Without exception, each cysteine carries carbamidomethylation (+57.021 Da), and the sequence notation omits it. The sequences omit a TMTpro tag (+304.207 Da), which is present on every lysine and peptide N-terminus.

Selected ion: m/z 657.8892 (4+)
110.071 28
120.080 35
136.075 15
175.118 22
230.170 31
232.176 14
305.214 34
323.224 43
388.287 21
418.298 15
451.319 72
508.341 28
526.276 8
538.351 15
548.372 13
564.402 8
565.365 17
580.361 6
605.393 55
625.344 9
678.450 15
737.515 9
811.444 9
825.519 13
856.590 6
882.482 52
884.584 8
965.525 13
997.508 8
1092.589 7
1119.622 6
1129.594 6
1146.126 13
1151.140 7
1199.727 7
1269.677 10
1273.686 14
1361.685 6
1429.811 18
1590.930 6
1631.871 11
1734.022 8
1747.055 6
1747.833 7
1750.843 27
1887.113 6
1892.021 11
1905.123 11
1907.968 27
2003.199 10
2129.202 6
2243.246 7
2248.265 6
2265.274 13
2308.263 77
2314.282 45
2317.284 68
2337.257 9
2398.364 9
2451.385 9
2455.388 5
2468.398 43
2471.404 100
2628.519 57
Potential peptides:
1. KFISDKDASVVGFFR: 99%
Elemental formula: C104[13C]21H197N23[15N]6O31 | Precursor error: +0.8 ppm | Share of listed intensity explained: 25% | Protein match: Protein disulfide-isomerase A3 (Pdia3, P27773) | Observed mass: 2627.528 Da | Order not shown by the fragments: S4-D5, G12-F14
Fragment annotation: 120.080 -> Imm-F, 175.118 -> y1, 305.214 -> intact tag, 526.276 -> y4, 625.344 -> y5, 737.515 -> b1, 811.444 -> y7, 856.590 -> a2, 882.482 -> y8, 884.584 -> b2, 997.508 -> y9, 1199.727 -> b5, 1429.811 -> y10, 1631.871 -> y12, 1747.055 -> b7, 1887.113 -> b9-H2O, 1892.021 -> y14, 1905.123 -> b9, 2628.519 -> precursor

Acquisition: The sample was prepared from Mus musculus. Sample conditions: material: chondrocytes; extract: total protein (unenriched); fraction: 10. The protein sample was treated with trypsin for digestion. Instrument of acquisition: Orbitrap Fusion Lumos.